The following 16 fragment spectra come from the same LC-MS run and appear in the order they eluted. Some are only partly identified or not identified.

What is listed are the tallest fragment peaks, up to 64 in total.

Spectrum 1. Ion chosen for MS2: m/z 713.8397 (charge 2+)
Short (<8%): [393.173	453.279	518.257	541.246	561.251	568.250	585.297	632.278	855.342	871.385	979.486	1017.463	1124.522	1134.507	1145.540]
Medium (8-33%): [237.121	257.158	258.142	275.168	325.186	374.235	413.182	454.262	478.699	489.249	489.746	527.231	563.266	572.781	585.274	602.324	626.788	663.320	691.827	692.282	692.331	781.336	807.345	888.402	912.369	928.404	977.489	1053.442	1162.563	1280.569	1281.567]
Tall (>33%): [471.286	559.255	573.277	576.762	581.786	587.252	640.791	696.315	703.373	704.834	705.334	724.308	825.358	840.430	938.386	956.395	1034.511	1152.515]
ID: TYQGHHTMPVQK, 99%
Bond coverage: 11 of 11; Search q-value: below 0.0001; Residues whose order the peaks leave open: none
Ion assignments:
275.168	y2
374.235	y3
471.286	y4
602.324	y5
703.373	y6
840.430	y7
977.489	y8
489.249	y8^2
1034.511	y9
1162.563	y10
581.786	y10^2
663.320	y11^2
393.173	b3
587.252	b5
724.308	b6
825.358	b7
413.182	b7^2
956.395	b8
478.699	b8^2
1053.442	b9
527.231	b9^2
1152.515	b10
576.762	b10^2
1280.569	b11
640.791	b11^2
257.158	y2-18
258.142	y2-17
453.279	y4-18
454.262	y4-17
585.297	y5-17
1145.540	y10-17
572.781	y10-18^2
573.277	y10-17^2
807.345	b7-18
938.386	b8-18
1134.507	b10-18
568.250	b10-17^2
632.278	b11-17^2
237.121	a2
559.255	a5
696.315	a6
928.404	a8
1124.522	a10
704.834	prec-18^2
705.334	prec-17^2
325.186	internal PVQ
1281.567	b11 isotope

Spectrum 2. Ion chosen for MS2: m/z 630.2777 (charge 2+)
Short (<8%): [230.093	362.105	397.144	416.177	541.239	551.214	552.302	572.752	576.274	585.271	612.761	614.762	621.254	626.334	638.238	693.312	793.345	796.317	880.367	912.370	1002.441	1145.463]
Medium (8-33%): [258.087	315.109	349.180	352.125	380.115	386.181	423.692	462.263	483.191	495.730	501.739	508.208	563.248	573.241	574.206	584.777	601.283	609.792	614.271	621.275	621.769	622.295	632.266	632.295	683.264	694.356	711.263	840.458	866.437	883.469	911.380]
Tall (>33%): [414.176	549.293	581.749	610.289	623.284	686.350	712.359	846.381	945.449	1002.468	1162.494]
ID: PC[Carbamidomethyl]GVC[Carbamidomethyl]HSLSSR, 99%
Bond coverage: 8 of 10; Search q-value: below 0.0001; Residues whose order the peaks leave open: S9-R11
Ion assignments:
349.180	y3
462.263	y4
549.293	y5
686.350	y6
846.381	y7
423.692	y7^2
945.449	y8
1002.468	y9
501.739	y9^2
1162.494	y10
581.749	y10^2
258.087	b2
315.109	b3
414.176	b4
574.206	b5
711.263	b6
911.380	b8
1145.463	y10-17
572.752	y10-18^2
573.241	y10-17^2
230.093	a2
386.181	a4
683.264	a6
621.275	prec-18^2
621.769	prec-17^2

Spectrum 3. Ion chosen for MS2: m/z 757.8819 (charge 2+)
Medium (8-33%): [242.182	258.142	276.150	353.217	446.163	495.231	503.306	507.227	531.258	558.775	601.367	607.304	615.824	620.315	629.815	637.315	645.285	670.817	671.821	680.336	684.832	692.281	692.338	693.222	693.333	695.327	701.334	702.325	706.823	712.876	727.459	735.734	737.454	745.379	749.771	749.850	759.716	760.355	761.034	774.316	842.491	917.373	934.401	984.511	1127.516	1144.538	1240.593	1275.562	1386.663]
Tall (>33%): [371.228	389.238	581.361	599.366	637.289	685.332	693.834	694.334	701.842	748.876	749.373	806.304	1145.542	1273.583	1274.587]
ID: unknown

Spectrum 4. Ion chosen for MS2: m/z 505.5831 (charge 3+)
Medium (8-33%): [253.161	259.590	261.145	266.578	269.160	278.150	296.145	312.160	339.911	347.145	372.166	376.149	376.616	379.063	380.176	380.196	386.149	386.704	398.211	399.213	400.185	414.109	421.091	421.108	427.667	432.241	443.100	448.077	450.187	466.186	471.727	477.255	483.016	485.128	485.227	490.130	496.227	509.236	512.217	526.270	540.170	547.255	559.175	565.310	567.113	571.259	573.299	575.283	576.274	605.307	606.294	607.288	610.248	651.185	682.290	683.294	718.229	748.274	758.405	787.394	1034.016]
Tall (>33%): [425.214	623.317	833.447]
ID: PAGAQPC[Carbamidomethyl]PLPQHNK, 80%
Ion assignments:
398.211	y3
526.270	y4
623.317	y5
312.160	y5^2
833.447	y7
425.214	b5
682.290	b7
509.236	y4-17
606.294	y5-17

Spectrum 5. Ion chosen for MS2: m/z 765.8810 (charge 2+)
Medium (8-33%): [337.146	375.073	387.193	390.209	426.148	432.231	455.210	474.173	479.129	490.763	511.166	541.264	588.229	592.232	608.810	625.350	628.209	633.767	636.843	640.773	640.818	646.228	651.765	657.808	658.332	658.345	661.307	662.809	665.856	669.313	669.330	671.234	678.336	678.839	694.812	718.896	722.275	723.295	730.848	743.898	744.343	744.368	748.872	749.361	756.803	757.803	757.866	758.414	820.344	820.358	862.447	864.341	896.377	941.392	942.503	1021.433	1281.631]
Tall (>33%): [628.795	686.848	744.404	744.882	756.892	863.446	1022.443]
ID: SAGPGQK[Carbamyl]LTESVGEK, 40%
Ion assignments:
749.361	y7
862.447	y8
658.345	y12^2
686.848	y13^2
669.330	b7
678.336	y13-17^2
541.264	b11-18^2
756.892	prec-18^2
678.839	y13-17^2 isotope

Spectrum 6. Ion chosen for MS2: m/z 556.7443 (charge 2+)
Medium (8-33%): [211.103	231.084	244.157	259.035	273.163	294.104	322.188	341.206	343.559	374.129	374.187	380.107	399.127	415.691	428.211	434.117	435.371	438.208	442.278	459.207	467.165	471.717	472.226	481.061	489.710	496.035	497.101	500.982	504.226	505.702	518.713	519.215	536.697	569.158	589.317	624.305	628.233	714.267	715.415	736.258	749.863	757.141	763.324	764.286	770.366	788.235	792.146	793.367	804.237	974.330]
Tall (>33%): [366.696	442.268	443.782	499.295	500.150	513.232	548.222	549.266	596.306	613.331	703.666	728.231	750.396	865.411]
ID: SC[Carbamidomethyl]DHNGGLPR, 99%
Bond coverage: 7 of 9; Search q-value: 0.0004; Residues whose order the peaks leave open: L8-R10
Ion assignments:
442.278	y4
499.295	y5
613.331	y6
750.396	y7
865.411	y8
513.232	y9^2
500.150	b4
728.231	b7
596.306	y6-17
504.226	y9-18^2
548.222	prec-17^2

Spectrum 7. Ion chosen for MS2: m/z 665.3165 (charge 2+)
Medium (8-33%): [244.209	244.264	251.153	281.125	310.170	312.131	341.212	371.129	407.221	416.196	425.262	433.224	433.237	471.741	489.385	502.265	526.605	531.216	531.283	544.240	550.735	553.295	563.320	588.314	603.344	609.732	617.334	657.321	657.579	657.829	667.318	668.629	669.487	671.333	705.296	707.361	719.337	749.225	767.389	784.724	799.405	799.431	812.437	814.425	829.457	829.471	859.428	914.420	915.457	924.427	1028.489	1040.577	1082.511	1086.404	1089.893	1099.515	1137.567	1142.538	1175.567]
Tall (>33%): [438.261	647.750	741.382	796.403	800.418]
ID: VMANDPNYLHR, 70%
Ion assignments:
425.262	y3
588.314	y4
799.431	y6
1028.489	y8
1099.515	y9
416.196	b4
531.216	b5
1082.511	y9-17

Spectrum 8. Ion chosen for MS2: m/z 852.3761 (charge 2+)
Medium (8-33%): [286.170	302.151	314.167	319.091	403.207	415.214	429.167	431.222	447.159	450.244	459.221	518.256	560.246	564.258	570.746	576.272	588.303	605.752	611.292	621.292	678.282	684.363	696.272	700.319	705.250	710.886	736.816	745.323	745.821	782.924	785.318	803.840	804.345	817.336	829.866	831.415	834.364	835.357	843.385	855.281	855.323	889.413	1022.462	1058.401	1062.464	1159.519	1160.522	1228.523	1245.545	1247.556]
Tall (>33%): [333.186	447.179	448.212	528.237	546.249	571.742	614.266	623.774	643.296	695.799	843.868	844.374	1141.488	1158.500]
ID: VDVYS[Dehydrated]PGDNQAQDWK, 50% or VD[Dehydrated]VYSPGDNQAQDWK, 15%
Positional isomers that this scan does not fully resolve.
Ion assignments for the first candidate:
333.186	y2
448.212	y3
576.272	y4
889.413	y7
1158.500	y10
614.266	y11^2
695.799	y12^2
745.323	y13^2
314.167	b3
546.249	b5
643.296	b6
700.319	b7
1141.488	y10-17
570.746	y10-18^2
605.752	y11-17^2
736.816	y13-17^2
459.221	b4-18
528.237	b5-18
286.170	a3
518.256	a5
843.868	prec-17^2
429.167	internal DNQA
447.179	internal DVYS[Dehydrated]
745.821	y13^2 isotope
844.374	prec-17^2 isotope

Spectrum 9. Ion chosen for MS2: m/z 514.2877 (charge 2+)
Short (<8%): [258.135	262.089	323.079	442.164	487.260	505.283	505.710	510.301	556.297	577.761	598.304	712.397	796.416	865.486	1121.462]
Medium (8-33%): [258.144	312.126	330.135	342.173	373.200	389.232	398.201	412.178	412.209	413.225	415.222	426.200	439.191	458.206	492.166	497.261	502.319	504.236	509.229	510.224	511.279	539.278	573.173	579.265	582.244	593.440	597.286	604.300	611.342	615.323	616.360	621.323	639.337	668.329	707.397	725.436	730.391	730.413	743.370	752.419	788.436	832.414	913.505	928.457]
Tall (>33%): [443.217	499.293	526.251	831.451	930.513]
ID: PVTNNLLEK, 99%
Bond coverage: 7 of 8; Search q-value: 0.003; Residues whose order the peaks leave open: E8-K9
Ion assignments:
389.232	y3
502.319	y4
616.360	y5
730.413	y6
831.451	y7
930.513	y8
412.209	b4
526.251	b5
639.337	b6
752.419	b7
258.144	y2-18
712.397	y6-18
913.505	y8-17
509.229	b5-17
621.323	b6-18
611.342	a6
505.283	prec-18^2
312.126	internal TNN-18
330.135	internal TNN
342.173	internal NNL
443.217	internal TNNL

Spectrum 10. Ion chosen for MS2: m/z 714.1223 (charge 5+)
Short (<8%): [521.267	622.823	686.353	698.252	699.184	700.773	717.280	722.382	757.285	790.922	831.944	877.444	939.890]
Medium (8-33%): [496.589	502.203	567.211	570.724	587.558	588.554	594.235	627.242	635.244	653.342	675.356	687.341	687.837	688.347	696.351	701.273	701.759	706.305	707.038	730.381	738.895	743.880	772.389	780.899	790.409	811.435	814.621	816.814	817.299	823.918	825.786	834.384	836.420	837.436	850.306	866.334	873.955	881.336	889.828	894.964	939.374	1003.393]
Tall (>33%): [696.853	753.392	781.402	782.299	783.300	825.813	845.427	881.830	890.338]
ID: ENAHDK[Carbamyl]IRPISSIGQVQSYMEHHC[Carbamidomethyl]NNSTDR, 35%
Ion assignments:
706.305	y6
866.334	y7
1003.393	y8
502.203	y8^2
570.724	y9^2
635.244	y10^2
700.773	y11^2
782.299	y12^2
825.813	y13^2
939.374	y15^2
567.211	b5
696.351	b12^2
781.402	b14^2
521.267	b14^3
845.427	b15^2
894.964	b16^2
816.814	y13-18^2
817.299	y13-17^2
881.336	y14-17^2
687.341	b12-18^2
687.837	b12-17^2
743.880	b13-18^2
772.389	b14-18^2
836.420	b15-18^2
881.830	y14-17^2 isotope

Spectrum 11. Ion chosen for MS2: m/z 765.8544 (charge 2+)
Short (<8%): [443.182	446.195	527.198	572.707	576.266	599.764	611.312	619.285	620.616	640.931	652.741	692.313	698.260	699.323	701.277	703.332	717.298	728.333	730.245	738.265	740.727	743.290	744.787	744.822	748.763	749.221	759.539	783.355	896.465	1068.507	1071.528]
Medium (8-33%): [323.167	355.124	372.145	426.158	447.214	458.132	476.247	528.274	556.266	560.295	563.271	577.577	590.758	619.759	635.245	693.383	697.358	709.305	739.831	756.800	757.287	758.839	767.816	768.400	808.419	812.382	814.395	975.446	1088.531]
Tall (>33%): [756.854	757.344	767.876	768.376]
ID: QGADAIYDHINEGK, 99%
Bond coverage: 8 of 13; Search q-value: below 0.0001; Residues whose order the peaks leave open: Q1-D4, E12-K14
Ion assignments:
447.214	y4
560.295	y5
697.358	y6
812.382	y7
975.446	y8
1088.531	y9
372.145	b4
443.182	b5
556.266	b6
599.764	b11^2
355.124	b4-17
426.158	b5-17
590.758	b11-18^2
528.274	a6
756.854	prec-18^2
757.344	prec-17^2

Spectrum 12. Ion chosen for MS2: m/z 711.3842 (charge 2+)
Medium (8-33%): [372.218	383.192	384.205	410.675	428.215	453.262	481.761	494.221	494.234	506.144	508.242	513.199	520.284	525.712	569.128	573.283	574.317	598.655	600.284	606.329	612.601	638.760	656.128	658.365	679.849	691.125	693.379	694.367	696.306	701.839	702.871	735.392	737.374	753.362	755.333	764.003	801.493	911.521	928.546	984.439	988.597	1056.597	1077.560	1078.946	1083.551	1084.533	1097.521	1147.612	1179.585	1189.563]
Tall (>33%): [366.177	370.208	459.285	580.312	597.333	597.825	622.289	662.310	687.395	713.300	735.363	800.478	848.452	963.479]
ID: VEHQQLLDLAQK, 99%
Bond coverage: 8 of 11; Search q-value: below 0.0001; Residues whose order the peaks leave open: V1-E2, L9-A10, Q11-K12
Ion assignments:
459.285	y4
574.317	y5
687.395	y6
800.478	y7
928.546	y8
1056.597	y9
597.333	y10^2
366.177	b3
494.234	b4
622.289	b5
735.392	b6
848.452	b7
963.479	b8
1147.612	b10
911.521	y8-17
520.284	y9-17^2
702.871	prec-17^2
370.208	internal QQL
428.215	internal DLAQ

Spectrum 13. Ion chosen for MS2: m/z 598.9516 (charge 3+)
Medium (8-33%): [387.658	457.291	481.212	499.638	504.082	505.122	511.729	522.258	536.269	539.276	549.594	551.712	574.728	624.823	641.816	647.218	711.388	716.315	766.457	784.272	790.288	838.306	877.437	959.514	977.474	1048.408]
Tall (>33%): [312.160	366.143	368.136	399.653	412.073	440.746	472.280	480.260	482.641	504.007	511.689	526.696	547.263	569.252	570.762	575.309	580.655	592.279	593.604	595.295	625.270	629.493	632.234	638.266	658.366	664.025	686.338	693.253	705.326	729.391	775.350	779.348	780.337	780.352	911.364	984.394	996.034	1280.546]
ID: YHMAYLTDAAWSPIR, 55%
Ion assignments:
472.280	y4
658.366	y5
729.391	y6
779.348	b6
569.252	b10^2
711.388	y6-18

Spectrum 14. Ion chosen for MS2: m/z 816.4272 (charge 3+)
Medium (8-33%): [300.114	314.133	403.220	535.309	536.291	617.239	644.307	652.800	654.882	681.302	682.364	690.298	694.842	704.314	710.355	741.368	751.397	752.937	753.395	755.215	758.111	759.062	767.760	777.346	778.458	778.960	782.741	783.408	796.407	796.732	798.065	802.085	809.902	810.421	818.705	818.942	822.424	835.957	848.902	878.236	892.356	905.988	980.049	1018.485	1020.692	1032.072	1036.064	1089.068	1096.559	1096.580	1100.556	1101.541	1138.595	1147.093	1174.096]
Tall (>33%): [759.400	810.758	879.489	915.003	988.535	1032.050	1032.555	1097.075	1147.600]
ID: T[Dehydrated]ATESFASDPILYRPVAVALDTK, 35%
Ion assignments:
535.309	y10^2
778.458	y14^2
835.957	y15^2
879.489	y16^2
915.003	y17^2
988.535	y18^2
1032.072	y19^2
1096.580	y20^2
1147.093	y21^2
690.298	b7
777.346	b8
892.356	b9
1100.556	b21^2
905.988	y17-18^2
980.049	y18-17^2
1138.595	y21-17^2
1174.096	y22-17^2
810.421	prec-18^3
810.758	prec-17^3
300.114	internal SDP
778.960	y14^2 isotope
1147.600	y21^2 isotope

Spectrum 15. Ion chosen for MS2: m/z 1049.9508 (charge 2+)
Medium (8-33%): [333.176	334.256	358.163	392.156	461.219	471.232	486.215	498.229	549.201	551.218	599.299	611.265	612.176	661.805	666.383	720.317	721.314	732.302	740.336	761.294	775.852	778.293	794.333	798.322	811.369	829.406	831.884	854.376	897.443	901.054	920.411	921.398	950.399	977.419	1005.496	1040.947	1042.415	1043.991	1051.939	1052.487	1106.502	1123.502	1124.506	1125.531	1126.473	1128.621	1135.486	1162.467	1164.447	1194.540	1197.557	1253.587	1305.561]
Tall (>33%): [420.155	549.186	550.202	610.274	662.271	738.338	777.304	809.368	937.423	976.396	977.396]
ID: C[Pyro-carbamidomethyl]YLELDQAWQAQNYGEK, 70%
Ion assignments:
333.176	y3
610.274	y5
738.338	y6
809.368	y7
937.423	y8
1123.502	y9
1194.540	y10
661.805	y11^2
775.852	y13^2
420.155	b3
549.201	b4
662.271	b5
777.304	b6
976.396	b8
1162.467	b9
720.317	y6-18
721.314	y6-17
920.411	y8-17
1305.561	y11-17
392.156	a3
1040.947	prec-18^2
486.215	internal ELDQ
977.396	b8 isotope

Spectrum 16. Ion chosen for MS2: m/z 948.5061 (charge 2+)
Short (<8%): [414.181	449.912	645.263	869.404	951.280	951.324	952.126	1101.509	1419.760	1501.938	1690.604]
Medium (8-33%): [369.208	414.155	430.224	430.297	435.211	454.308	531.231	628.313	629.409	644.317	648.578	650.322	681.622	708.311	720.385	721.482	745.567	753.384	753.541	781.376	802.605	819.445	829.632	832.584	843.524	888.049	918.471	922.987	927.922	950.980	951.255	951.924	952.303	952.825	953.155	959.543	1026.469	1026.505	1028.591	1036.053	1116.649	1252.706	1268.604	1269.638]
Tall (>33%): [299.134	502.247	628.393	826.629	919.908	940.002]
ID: TSQDVLHSWTIPTLGLK, 30%
Ion assignments:
430.297	y4
628.393	y6
1028.591	y9
1252.706	y11
531.231	b5
644.317	b6
781.376	b7
1268.604	b11
299.134	b3-18
414.155	b4-18
753.384	a7
940.002	prec-17^2
369.208	internal PTLG

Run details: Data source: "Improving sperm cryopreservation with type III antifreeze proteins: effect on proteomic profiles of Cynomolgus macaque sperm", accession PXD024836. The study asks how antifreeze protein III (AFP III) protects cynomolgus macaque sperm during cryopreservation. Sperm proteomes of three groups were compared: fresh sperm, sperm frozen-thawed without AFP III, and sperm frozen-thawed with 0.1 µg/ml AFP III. Recorded for this sample: organism: Macaca fascicularis; material: sperm. The protease used was trypsin. Measured on timsTOF Pro.